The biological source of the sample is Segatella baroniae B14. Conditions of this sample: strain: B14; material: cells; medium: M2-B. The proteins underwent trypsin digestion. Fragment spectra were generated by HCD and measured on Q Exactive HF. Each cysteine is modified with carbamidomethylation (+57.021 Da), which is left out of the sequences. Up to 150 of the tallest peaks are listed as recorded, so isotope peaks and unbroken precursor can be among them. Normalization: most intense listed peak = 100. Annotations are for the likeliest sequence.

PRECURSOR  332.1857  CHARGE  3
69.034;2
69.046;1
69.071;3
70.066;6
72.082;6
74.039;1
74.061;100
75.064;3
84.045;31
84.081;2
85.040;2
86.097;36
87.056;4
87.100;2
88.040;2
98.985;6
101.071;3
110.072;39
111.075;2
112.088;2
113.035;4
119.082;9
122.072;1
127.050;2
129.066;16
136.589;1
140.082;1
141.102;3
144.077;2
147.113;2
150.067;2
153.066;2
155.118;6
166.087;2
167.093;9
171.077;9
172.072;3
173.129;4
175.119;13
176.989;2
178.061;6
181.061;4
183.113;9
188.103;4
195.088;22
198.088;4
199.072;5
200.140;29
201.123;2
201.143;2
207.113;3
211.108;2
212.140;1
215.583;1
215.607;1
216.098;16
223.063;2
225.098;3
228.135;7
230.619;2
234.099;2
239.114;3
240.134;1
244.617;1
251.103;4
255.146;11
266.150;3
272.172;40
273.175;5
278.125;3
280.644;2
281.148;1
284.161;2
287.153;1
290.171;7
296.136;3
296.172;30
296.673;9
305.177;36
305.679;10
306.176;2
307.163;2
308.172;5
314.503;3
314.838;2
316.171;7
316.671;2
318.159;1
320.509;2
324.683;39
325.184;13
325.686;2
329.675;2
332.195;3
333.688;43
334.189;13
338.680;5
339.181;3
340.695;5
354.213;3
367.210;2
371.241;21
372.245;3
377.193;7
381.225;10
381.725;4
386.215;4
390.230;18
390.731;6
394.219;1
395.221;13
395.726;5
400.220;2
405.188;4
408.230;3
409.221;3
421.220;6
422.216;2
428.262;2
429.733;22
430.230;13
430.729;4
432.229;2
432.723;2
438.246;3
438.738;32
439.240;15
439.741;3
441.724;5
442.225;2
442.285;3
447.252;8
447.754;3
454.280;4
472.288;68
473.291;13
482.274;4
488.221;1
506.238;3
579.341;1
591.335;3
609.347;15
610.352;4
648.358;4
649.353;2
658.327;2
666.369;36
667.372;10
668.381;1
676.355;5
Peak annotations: 175.119 = y1 +R | 272.172 = y2 +P | 136.589 = y2^2 | 371.241 = y3 +V | 472.288 = y4 +T | 609.347 = y5 +H | 305.177 = y5^2 | 666.369 = y6 +G | 390.230 = y7^2 +I | 447.252 = y8^2 +N | 216.098 = b2 +TN | 255.146 = y2-NH3 | 354.213 = y3-NH3 | 454.280 = y4-H2O | 228.135 = y4-NH3^2 | 591.335 = y5-H2O | 296.172 = y5-H2O^2 | 648.358 = y6-H2O | 324.683 = y6-H2O^2 | 381.225 = y7-H2O^2 | 438.246 = y8-H2O^2 | 438.738 = y8-NH3^2 | 198.088 = b2-H2O | 199.072 = b2-NH3 | 506.238 = b5-NH3 | 74.061 = a1 | 188.103 = a2 | 167.093 = internal GH-CO | 173.129 = internal TV-CO | 183.113 = internal TV-H2O | 195.088 = internal GH | 201.123 = internal TV | 239.114 = internal HT | 278.125 = internal GHT-H2O | 296.136 = internal GHT | 308.172 = internal IGH | 409.221 = internal IGHT | 422.216 = internal NIGH | 70.066 = imm P | 72.082 = imm V | 86.097 = imm L/I | 87.056 = imm N | 110.072 = imm H | 112.088 = imm R-NH3 | 75.064 = a1 iso1 | 87.100 = imm L/I iso1 | 111.075 = imm H iso1 | 273.175 = y2 iso1 | 296.673 = y5-H2O^2 iso1 | 305.679 = y5^2 iso1 | 325.184 = y6-H2O^2 iso1 | 325.686 = y6-H2O^2 iso2 | 372.245 = y3 iso1 | 381.725 = y7-H2O^2 iso1 | 390.731 = y7^2 iso1 | 439.240 = y8-NH3^2 iso1 | 439.741 = y8-NH3^2 iso2 | 447.754 = y8^2 iso1 | 473.291 = y4 iso1 | 610.352 = y5 iso1 | 667.372 = y6 iso1 | 668.381 = y6 iso2
Match: TNIGHTVPR (confidence 99%)
PTMs: none; Formula: C42H71N15O13; Precursor mass error: -0.3 ppm; Matched intensity: 66%; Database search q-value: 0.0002; Stretches of unproven order: none